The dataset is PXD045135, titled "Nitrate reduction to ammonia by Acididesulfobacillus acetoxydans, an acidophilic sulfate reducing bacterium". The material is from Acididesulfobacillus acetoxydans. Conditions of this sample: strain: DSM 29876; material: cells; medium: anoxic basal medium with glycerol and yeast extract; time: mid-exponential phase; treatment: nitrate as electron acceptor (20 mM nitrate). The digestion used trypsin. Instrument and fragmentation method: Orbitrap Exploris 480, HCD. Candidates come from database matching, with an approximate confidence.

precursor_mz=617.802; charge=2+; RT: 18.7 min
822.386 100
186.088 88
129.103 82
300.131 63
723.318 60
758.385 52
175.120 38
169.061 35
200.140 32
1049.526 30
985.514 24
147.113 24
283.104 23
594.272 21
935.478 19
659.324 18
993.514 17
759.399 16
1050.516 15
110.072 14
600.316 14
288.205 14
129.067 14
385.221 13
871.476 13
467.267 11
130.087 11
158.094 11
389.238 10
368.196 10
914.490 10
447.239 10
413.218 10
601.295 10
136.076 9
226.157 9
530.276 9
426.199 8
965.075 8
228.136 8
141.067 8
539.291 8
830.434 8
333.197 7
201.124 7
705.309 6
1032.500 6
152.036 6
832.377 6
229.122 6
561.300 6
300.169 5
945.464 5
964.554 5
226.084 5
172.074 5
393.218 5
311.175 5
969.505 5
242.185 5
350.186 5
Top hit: GQNIVEM[Oxidation]NWK, confident, 99%
PTMs: oxidation on M7 | Calculated mass: 1233.5812 Da | Share of listed intensity explained: 71% | Bonds covered: 8 of 9 | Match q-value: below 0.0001 | Precursor neutral mass: 1233.589 Da
What each peak is:
  129.10 y1-H2O
  130.09 y1-NH3
  147.11 y1
  158.09 a2
  169.06 b2-NH3
  186.09 b2
  200.14 int NI-CO
  201.12 int VE-CO
  228.14 int NI
  229.12 int VE
  283.10 b3-NH3
  300.13 b3
  333.20 y2
  385.22 a4
  413.22 b4
  447.24 y3
  530.28 y4-CH4SO
  594.27 y4
  659.32 y5-CH4SO
  705.31 y5-H2O
  723.32 y5
  758.39 y6-CH4SO
  822.39 y6
  871.48 y7-CH4SO
  935.48 y7
  985.51 y8-CH4SO
  1032.50 y8-NH3
  1049.53 y8